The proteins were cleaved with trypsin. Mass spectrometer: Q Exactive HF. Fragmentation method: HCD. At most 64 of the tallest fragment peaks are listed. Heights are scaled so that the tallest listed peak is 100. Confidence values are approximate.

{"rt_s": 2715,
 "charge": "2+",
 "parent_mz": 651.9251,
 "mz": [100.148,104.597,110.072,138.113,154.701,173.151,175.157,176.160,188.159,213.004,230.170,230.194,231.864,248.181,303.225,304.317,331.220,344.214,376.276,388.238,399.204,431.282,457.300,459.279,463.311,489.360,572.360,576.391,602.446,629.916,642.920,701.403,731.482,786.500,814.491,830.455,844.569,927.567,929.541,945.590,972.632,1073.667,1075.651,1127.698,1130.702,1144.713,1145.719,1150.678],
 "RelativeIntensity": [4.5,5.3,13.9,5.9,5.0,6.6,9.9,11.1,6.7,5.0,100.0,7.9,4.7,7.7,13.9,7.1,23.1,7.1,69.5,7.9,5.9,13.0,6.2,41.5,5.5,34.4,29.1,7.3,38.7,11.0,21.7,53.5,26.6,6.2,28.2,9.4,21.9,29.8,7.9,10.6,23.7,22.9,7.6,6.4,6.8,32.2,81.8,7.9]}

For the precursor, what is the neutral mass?
The neutral mass is 1301.836 Da, from (m/z − 1.00728) × 2.

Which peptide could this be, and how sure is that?
(tmt)-TGALELLK(tmt) (0.99)

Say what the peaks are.
230.170 intact tag
376.276 y1
701.403 b5
459.279 b3
602.446 y3
489.360 y2
927.567 b7
572.360 b4
814.491 b6
731.482 y4
972.632 y7
331.220 b1
844.569 y5
642.920 prec-H2O(2+)
303.225 a1
431.282 a3
388.238 b2

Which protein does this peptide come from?
Gelsolin (Gsn, Q68FP1), residues 614 to 621.

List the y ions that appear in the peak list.
y1, y2, y3, y4, y5 and y7.

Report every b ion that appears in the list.
b1, b2, b3, b4, b5, b6 and b7.

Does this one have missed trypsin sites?
None were missed.